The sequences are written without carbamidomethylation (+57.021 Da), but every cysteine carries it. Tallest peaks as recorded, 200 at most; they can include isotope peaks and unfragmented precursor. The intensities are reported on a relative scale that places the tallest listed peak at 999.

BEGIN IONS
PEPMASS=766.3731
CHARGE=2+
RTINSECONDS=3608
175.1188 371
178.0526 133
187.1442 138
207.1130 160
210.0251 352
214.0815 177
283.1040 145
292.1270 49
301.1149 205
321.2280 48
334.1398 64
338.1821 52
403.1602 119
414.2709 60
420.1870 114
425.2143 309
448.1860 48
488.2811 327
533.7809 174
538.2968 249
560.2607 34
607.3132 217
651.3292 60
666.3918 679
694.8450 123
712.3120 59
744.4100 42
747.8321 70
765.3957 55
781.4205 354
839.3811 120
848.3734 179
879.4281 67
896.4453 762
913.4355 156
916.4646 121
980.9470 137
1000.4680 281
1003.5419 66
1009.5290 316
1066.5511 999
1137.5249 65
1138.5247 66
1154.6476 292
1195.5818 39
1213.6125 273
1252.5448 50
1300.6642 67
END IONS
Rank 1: SGSSFGIDDKLSYR
Est. probability: 95%
PTMs: none; Molecular formula: C66H102N18O24; Calculated monoisotopic mass: 1530.7314 Da; Explained intensity: 58%; Bonds covered: 10 of 13
Fragment matches:
ion	m/z
y1	175.12
b3-H2O	214.08
int SFG	292.13
b4-H2O	301.11
y2	338.18
y3	425.21
b5-H2O	448.19
y9++	533.78
y4	538.30
y10++	607.31
y5	666.39
y6	781.42
y7	896.45
y8	1009.53
y9	1066.55
y10	1213.61

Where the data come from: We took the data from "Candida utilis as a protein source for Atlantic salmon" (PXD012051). Taxon: Salmo salar. Recorded for this sample: material: blood plasma. Protease: trypsin. Acquired on Q Exactive.